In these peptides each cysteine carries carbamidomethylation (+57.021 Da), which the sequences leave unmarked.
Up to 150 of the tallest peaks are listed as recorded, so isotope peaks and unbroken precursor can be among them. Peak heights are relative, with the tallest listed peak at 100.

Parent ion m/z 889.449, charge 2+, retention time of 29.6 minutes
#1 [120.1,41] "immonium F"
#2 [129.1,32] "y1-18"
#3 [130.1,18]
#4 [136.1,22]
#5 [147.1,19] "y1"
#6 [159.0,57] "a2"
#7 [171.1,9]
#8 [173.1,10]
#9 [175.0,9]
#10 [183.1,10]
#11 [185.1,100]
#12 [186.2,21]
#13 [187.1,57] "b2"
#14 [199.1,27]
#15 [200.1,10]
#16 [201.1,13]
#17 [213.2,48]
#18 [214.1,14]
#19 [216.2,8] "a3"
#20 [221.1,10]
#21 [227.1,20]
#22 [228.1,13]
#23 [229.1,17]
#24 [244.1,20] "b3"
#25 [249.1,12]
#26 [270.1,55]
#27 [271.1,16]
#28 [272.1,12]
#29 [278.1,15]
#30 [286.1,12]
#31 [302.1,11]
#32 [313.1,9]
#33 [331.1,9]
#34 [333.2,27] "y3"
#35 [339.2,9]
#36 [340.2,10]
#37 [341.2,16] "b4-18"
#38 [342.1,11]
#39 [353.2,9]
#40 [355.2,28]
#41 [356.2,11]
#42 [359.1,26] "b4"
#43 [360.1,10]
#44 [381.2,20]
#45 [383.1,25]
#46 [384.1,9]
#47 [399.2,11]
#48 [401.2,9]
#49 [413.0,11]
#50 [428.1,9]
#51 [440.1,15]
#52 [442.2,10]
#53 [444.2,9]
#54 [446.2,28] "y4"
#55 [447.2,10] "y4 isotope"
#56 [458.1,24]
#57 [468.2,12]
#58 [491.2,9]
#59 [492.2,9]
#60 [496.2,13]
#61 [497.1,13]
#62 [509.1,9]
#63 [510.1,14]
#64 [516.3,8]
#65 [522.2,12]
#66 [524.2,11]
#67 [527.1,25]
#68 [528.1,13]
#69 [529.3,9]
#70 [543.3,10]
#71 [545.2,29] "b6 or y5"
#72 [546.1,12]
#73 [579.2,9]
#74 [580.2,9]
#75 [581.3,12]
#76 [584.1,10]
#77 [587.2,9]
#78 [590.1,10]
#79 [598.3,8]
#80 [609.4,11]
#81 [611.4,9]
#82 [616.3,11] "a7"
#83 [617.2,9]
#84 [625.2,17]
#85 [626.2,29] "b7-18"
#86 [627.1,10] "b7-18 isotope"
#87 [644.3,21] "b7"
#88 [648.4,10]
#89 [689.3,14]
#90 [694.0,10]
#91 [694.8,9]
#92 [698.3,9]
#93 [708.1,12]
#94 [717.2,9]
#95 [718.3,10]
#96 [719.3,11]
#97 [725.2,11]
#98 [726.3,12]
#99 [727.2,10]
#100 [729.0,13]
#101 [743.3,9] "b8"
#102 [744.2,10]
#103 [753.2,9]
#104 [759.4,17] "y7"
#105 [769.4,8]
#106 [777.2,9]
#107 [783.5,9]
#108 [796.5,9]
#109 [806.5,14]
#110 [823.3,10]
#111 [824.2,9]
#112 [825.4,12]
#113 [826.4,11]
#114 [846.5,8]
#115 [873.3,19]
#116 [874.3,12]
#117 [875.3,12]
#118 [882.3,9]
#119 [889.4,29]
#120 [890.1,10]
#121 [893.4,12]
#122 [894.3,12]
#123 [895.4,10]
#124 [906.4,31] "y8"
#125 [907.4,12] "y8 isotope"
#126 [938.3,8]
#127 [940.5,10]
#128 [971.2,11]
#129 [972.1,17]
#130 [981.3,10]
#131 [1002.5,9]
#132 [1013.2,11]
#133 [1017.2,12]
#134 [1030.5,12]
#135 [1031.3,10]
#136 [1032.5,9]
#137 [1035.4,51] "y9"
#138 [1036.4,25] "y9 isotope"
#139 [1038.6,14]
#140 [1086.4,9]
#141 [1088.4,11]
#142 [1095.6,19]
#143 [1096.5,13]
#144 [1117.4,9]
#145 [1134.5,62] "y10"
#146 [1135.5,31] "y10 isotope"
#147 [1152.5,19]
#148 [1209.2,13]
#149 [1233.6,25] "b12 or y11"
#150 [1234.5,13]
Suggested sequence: SVGDGEVVEFDVVIGEK
Reliability: 0.99
Alternative assignments: none in contention
Chemical formula: C78H124N18O29
Theoretical neutral mass: 1776.8782 Da
From protein: Y-box protein (yps, O46173)
Observed mass: 1776.883 Da

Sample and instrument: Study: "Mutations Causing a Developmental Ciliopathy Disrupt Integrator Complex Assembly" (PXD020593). The study covers Drosophila melanogaster and Homo sapiens. Conditions of this sample: strain: S2. Proteins were digested with trypsin. Which instrument? Orbitrap Fusion. Fragment tolerance: 0.5 m/z.